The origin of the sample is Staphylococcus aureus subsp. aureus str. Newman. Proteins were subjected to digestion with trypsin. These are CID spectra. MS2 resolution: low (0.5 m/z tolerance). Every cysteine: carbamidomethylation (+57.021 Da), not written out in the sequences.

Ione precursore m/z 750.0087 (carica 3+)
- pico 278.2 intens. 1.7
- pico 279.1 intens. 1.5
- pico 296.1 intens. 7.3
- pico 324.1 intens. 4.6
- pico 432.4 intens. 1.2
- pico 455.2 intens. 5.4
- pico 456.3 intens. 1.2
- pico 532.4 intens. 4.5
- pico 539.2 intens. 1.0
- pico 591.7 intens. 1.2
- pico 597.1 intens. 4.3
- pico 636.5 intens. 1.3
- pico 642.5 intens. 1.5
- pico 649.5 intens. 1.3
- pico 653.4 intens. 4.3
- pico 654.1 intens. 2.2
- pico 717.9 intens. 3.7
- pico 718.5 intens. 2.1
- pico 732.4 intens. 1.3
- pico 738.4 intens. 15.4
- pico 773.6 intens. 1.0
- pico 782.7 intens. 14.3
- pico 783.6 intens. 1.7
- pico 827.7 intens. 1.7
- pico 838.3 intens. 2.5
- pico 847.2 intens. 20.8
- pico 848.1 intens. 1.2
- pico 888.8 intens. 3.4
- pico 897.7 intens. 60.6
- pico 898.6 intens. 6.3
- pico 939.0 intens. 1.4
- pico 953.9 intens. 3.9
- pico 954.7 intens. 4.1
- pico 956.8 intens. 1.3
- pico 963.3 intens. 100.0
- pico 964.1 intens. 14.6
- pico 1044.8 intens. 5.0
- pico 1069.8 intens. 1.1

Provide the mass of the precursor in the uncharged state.
Multiplying (m/z − 1.00728) by 3 gives a neutral mass of 2247.004 Da.

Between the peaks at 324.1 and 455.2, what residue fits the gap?
Between the peaks lies a gap of 131.1, matching methionine (M), for which the residue mass is 131.0.

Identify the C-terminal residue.
It is arginine (R).

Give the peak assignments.
296.1 → a2
324.1 → b2
455.2 → b3
456.3 → b3 iso1
532.4 → y9^2
597.1 → y10^2
653.4 → y11^2
717.9 → y12^2
782.7 → y13^2
847.2 → y14^2
897.7 → y15^2
953.9 → y16-H2O^2
963.3 → y16^2
1044.8 → y17^2

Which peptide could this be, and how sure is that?
CYMTEEELEAER(+10)EAQIAR(+10)
Reliability: almost certain